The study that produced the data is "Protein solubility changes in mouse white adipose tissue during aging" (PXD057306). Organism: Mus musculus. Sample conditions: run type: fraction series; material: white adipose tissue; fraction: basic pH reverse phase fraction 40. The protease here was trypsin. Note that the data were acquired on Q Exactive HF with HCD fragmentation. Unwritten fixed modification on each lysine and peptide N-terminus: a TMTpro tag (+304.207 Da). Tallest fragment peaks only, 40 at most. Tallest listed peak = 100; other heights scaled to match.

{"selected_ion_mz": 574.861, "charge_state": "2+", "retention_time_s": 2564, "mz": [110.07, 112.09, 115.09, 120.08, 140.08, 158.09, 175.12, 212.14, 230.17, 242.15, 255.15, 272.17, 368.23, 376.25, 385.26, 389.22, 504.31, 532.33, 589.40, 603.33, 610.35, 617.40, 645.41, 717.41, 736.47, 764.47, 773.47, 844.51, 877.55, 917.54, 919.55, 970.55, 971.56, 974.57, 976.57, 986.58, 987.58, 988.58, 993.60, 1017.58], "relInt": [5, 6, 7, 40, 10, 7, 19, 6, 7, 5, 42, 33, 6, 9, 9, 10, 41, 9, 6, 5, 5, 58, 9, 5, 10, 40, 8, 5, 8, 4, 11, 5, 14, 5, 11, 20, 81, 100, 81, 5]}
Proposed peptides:
1. AQLFLPR: 0.99
Modifications: only the fixed ones; Molecular formula: C48[13C]7H90N12[15N]2O12; Calculated monoisotopic mass: 1147.7038 Da; Share of listed intensity explained: 49%; Bond coverage: 6 of 6; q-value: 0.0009; From protein: Ecto-ADP-ribosyltransferase 3 (Art3, Q8R2G4); Organism: Mus musculus; Order taken from the database: none
Assigned peaks:
- y(1), 175.12
- y(2), 272.17
- y(3), 385.26
- y(4), 532.33
- y(5), 645.41
- y(6), 773.47
- b(1), 376.25
- b(2), 504.31
- b(3), 617.40
- b(4), 764.47
- b(5), 877.55
- y(1)-NH3, 158.09
- y(2)-NH3, 255.15
- y(3)-NH3, 368.23
- a(3), 589.40
- a(4), 736.47
- int QL, 242.15
- int QLF, 389.22
- Imm-R-NH3, 112.09
- Imm-F, 120.08